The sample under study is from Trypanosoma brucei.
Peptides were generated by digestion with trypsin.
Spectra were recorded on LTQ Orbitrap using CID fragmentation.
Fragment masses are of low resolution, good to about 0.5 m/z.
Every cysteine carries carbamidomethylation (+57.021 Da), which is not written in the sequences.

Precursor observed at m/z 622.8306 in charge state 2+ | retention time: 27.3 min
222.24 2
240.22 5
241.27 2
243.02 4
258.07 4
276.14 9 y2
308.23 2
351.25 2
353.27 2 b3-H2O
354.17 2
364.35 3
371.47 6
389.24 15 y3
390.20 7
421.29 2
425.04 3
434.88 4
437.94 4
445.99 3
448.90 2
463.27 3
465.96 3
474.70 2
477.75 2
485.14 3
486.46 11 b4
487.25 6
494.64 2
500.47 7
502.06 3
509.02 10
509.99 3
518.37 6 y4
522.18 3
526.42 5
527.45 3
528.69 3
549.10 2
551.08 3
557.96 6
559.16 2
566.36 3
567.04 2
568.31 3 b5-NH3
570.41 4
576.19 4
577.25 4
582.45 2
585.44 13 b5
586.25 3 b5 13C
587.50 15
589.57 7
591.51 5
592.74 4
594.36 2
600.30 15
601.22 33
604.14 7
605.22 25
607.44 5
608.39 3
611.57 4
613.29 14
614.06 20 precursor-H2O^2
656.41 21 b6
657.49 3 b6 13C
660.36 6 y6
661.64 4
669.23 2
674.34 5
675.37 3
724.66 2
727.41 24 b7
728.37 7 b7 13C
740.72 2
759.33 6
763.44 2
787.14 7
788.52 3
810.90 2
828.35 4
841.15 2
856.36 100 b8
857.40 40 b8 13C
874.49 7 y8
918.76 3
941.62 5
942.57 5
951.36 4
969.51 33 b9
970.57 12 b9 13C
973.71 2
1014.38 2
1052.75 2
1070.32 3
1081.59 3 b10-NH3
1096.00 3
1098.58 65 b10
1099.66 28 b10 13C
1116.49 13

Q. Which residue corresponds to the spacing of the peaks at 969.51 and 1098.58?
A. Gap of 129.07 observed, consistent with residue mass 129.04 for glutamate (E).

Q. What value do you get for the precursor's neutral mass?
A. 1243.647 Da, the result of (m/z minus 1.00728) times 2.

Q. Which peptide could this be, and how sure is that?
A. (ac)-ATRDVAAELEK
Chance of being right: 99%